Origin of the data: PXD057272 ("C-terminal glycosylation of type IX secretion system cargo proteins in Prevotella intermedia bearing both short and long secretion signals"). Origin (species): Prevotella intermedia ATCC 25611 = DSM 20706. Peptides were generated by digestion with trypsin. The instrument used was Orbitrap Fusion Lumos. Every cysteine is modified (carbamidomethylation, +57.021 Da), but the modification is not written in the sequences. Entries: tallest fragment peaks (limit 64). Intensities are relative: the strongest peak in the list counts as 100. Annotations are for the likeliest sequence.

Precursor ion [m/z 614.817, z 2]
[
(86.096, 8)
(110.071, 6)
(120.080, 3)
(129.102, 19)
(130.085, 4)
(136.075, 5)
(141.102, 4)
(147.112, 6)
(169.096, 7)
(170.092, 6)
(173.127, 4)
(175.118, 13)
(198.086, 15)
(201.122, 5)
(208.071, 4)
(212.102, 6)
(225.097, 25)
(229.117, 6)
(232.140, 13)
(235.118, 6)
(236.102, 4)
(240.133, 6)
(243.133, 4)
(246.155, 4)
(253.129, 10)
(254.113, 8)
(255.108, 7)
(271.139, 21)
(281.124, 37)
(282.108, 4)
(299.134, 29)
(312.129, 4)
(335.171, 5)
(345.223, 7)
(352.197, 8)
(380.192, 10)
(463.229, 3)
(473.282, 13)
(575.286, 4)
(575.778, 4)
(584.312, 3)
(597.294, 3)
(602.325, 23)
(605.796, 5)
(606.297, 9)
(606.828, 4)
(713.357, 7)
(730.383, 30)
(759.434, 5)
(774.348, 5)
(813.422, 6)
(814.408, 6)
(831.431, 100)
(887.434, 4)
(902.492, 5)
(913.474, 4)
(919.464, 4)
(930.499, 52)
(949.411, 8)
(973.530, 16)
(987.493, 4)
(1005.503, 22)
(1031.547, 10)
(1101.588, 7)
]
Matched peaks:
m/z 175.118: y1+
m/z 232.140: y2+
m/z 345.223: y3+
m/z 473.282: y4+
m/z 602.325: y5+
m/z 730.383: y6+
m/z 831.431: y7+
m/z 930.499: y8+
m/z 1031.547: y9+
m/z 198.086: b2+
m/z 299.134: b3+
m/z 584.312: y5-H2O+
m/z 713.357: y6-NH3+
m/z 813.422: y7-H2O+
m/z 814.408: y7-NH3+
m/z 913.474: y8-NH3+
m/z 281.124: b3-H2O+
m/z 282.108: b3-NH3+
m/z 380.192: b4-H2O+
m/z 170.092: a2+
m/z 271.139: a3+
m/z 606.297: p-NH3++
m/z 173.127: int. TV-CO
m/z 201.122: int. TV
m/z 86.096: immonium L/I
Best hit: (+26)-NGTVTQEQLGR
How sure: 90%
Modified residues: an acetaldehyde adduct on the N-terminus; Theoretical neutral mass: 1227.6208 Da; Explained intensity: 62%; Bond coverage: 9 of 10; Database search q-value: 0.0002; Residues the ladder does not order: N1-G2